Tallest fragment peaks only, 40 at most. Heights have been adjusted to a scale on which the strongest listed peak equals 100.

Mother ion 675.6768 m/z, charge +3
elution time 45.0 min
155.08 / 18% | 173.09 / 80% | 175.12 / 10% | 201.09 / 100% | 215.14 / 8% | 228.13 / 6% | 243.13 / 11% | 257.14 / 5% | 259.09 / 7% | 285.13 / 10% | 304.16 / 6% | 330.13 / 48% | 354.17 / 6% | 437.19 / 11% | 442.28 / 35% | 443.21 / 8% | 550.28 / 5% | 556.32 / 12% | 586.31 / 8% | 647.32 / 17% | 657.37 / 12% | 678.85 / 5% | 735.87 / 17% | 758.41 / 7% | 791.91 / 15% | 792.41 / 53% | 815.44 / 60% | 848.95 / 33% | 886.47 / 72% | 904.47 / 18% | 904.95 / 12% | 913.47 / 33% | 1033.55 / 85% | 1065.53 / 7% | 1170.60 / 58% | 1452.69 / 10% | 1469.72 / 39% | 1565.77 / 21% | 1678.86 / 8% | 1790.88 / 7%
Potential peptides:
  AEELLNNAHFAGTTNPGLR (confidence 99%)
PTMs: none | Elemental formula: C87H137N27O29 | Error: +0.5 ppm | Intensity explained: 70% | Bonds covered: 12 of 18 | Source protein: CTLH domain-containing protein (SMACR_04484, A0A8S9A2Z3) | Position in protein: 307-325 | Species: Sordaria macrospora | Observed mass: 2024.009 Da | Order not shown by the fragments: A1-E2, L5-A8, P16-L18
Peak identities:
a2+: 173.09
y1+: 175.12
b2+: 201.09
internal EL-CO: 215.14
internal LN: 228.13
internal EL: 243.13
internal HF-CO: 257.14
internal EE: 259.09
internal HF: 285.13
b3+: 330.13
internal NNAH: 437.19
y4+: 442.28
b4+: 443.21
y5+: 556.32
y6+: 657.37
y7+: 758.41
y15++: 791.91
y8+: 815.44
y9+: 886.47
y10+: 1033.55
y11+: 1170.60
y15-NH3+: 1565.77
y16-NH3+: 1678.86

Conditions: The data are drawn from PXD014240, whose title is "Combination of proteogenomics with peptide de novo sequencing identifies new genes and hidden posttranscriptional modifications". The sample derives from Sordaria macrospora. Sample conditions: strain: R19027 (wild type); genotype: wild type; genome: PRJNA391581; material: mycelium; time: 7 days; medium: BMM liquid medium; method: trypsin digestion, pH 8. Digest: trypsin.